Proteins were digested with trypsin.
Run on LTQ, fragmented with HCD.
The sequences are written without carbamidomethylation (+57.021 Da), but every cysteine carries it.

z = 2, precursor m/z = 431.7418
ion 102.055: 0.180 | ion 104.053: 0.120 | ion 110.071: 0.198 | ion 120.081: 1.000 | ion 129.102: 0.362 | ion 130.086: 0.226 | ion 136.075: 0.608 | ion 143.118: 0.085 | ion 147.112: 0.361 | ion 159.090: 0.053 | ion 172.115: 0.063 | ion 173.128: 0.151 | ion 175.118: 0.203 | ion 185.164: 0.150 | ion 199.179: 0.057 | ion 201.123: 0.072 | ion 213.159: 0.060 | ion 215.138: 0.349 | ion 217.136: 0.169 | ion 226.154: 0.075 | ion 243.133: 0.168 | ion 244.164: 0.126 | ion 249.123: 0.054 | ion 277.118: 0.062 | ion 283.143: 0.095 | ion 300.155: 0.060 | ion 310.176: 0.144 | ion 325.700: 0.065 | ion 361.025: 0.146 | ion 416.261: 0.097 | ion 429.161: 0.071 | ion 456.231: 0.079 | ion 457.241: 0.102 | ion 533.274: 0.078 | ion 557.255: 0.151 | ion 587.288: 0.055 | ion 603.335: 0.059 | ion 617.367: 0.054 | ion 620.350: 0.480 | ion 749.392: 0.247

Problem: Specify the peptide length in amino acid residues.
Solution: The peptide has 8 residues.

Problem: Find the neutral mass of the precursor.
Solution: 861.469 Da, which is the difference m/z − 1.00728 multiplied by 2.

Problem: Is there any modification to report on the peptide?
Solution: No modification to report.

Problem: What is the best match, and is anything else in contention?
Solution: IEGFGLAR (high)

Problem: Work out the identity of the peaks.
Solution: 102.055 [imm. E] | 120.081 [imm. F] | 175.118 [y1] | 215.138 [a2] | 243.133 [b2] | 300.155 [b3] | 416.261 [y4] | 620.350 [y6] | 749.392 [y7]